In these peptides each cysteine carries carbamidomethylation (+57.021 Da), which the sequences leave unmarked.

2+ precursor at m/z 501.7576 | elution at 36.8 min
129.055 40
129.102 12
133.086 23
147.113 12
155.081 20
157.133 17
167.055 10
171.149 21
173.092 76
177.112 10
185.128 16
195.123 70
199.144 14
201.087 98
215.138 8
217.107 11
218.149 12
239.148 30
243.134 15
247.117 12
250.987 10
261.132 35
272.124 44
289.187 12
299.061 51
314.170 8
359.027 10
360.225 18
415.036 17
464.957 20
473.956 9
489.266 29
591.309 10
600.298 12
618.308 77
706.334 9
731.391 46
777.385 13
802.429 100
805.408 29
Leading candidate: AEALEEAAAK
Confidence: 99%
Modifications: none; Chemical formula: C42H71N11O17; Calculated monoisotopic mass: 1001.5029 Da; Intensity explained: 56%
Peak annotations: 129.102 is y1-18 | 147.113 is y1 | 157.133 is internal AL-28 | 173.092 is a2 | 185.128 is internal AL | 201.087 is b2 | 215.138 is internal LE-28 | 218.149 is y2 | 243.134 is internal LE | 272.124 is b3 | 289.187 is y3 | 314.170 is internal EAL | 360.225 is y4 | 489.266 is y5 | 600.298 is y6-18 | 618.308 is y6 | 731.391 is y7 | 802.429 is y8

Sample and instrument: Organism: Homo sapiens. Peptide fragmentation: HCD.